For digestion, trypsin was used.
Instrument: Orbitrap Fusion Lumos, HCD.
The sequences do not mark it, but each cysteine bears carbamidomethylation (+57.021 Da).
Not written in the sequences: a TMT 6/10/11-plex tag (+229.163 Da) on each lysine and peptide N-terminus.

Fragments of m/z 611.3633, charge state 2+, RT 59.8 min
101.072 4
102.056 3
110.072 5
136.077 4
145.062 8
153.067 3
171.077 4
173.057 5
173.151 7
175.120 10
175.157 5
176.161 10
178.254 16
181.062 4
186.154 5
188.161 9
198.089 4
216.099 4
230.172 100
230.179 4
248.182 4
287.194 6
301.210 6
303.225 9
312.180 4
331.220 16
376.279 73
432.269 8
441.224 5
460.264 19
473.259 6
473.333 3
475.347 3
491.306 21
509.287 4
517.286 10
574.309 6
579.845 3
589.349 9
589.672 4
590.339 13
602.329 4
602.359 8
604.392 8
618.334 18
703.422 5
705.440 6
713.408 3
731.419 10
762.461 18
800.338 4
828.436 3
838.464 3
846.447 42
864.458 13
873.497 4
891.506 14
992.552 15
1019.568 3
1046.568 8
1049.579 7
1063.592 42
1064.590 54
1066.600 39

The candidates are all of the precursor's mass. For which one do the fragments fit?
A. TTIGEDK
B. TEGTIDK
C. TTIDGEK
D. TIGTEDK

Result: B, TEGTIDK. The b and y ion matches total 7 for A, 12 for B, 5 for C and 6 for D.

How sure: high
Ion assignments:
- 102.056: immonium E
- 230.172: intact tag
- 303.225: a1
- 331.220: b1
- 376.279: y1
- 432.269: a2
- 460.264: b2
- 491.306: y2
- 517.286: b3
- 590.339: a4
- 602.359: parent-H2O++
- 604.392: y3
- 618.334: b4
- 703.422: a5
- 705.440: y4
- 713.408: b5-H2O
- 731.419: b5
- 762.461: y5
- 828.436: b6-H2O
- 846.447: b6
- 873.497: y6-H2O
- 891.506: y6